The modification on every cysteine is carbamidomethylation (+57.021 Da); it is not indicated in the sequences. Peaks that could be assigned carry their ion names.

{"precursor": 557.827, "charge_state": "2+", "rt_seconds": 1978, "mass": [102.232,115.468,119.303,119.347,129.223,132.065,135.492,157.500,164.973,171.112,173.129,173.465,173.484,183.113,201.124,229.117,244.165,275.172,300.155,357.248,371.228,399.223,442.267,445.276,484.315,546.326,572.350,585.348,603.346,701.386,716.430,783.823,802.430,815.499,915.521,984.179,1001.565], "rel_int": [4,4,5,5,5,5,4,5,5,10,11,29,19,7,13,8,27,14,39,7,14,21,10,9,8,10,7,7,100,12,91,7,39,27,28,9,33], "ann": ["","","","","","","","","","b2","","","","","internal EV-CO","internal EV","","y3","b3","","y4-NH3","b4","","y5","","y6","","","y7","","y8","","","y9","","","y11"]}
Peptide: LGEVIGTGIAGK
Certainty: very high
Not ruled out: none
Mods: none | Elemental formula: C49H87N13O16 | Monoisotopic mass: 1113.6394 Da | Intensity explained: 59% | Bond coverage: 8 of 11 | Source protein: argininosuccinate lyase (arg41, B6JY01) | Organism: Schizosaccharomyces japonicus | Measured neutral mass: 1113.639 Da

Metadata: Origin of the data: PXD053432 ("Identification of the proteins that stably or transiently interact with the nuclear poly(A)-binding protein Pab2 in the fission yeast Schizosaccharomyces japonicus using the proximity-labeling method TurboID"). Source species: Schizosaccharomyces japonicus. Sample details: material: vegetative cells; genotype: parental strain (untagged); treatment: no bait (parental control); extract: streptavidin enrichment of biotinylated proteins. Enzyme: trypsin. Spectra were recorded on Orbitrap Fusion using HCD fragmentation.